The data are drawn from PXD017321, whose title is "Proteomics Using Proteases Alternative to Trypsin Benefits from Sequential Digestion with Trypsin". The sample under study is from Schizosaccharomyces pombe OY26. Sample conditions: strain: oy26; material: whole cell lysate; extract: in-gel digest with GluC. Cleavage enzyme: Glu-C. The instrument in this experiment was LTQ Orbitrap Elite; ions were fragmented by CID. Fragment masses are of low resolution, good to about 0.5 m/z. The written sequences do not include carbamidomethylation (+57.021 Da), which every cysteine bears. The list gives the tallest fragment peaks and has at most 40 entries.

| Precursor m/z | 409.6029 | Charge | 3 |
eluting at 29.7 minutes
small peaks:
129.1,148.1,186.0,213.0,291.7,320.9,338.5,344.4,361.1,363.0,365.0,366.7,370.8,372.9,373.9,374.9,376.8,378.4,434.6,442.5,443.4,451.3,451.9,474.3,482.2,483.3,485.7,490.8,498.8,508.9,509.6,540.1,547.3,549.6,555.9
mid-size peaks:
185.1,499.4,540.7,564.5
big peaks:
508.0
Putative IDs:
1. VLLKKRKVNE (high, 99%)
Modifications: none; Theoretical neutral mass: 1225.7870 Da; Intensity explained: 62%; Bond coverage: 4 of 9; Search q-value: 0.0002; From protein: Large ribosomal subunit protein uL30A (rlp7, P17937); Position in protein: 17-26; Measured neutral mass: 1225.787 Da; Residues the ladder does not order: K4-N9
Fragment matches: 185.1 [a2], 213.0 [b2], 451.3 [y7^2], 508.0 [y8^2], 540.7 [b9^2], 564.5 [y9^2]